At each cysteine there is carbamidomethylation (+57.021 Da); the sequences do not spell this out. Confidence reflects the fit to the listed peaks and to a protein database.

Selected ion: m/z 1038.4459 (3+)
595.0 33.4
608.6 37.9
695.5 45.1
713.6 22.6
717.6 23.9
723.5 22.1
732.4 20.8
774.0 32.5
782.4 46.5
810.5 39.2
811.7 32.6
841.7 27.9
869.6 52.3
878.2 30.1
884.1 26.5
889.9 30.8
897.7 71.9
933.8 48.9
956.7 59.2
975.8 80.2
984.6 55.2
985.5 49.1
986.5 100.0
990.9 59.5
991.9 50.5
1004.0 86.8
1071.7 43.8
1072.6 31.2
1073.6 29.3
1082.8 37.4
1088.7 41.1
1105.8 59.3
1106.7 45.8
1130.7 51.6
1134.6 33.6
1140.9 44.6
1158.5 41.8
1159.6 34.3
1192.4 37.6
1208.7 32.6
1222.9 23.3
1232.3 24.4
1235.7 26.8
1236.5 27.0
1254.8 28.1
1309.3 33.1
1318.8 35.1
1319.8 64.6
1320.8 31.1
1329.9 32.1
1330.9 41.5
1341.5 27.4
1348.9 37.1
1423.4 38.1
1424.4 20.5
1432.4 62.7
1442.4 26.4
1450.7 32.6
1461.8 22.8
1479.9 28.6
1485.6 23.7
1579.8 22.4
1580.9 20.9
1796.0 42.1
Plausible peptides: no peptide assigned
Measured neutral mass: 3112.316 Da

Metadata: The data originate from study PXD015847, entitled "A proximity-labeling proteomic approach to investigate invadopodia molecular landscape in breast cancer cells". Taxon: Homo sapiens. The sample: strain: MDA-MB-231; material: cells; extract: avidin pulldown of biotinylated proteins. Peptides were generated by digestion with trypsin. The instrument in this experiment was LTQ Orbitrap Velos. Expect fragment mass errors of up to 0.5 m/z.